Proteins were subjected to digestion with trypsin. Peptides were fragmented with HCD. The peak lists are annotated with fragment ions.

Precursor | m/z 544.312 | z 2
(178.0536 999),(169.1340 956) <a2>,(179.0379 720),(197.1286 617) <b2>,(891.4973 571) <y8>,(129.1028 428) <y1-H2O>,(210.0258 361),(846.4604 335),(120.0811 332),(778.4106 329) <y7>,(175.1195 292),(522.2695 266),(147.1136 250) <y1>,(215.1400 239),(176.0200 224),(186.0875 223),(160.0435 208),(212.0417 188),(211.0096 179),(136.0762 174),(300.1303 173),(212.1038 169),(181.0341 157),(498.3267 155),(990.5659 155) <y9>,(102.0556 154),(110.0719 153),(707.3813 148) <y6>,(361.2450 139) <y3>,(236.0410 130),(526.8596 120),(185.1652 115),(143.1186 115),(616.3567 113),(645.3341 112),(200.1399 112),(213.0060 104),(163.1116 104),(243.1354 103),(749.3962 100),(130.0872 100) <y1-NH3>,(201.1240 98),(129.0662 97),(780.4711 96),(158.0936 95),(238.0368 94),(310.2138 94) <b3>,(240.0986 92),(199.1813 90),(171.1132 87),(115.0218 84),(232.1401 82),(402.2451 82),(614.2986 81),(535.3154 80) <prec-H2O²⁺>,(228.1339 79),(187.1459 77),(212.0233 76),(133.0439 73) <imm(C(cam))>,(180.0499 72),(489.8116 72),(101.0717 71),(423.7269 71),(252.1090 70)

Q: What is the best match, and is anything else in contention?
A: PVIAC(cam)SVTIK
Confidence: very strong
Other possibilities: nothing close

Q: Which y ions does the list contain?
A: y1, y3, y6, y7, y8 and y9.

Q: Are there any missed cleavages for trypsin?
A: It has none.

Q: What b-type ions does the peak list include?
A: b2 and b3.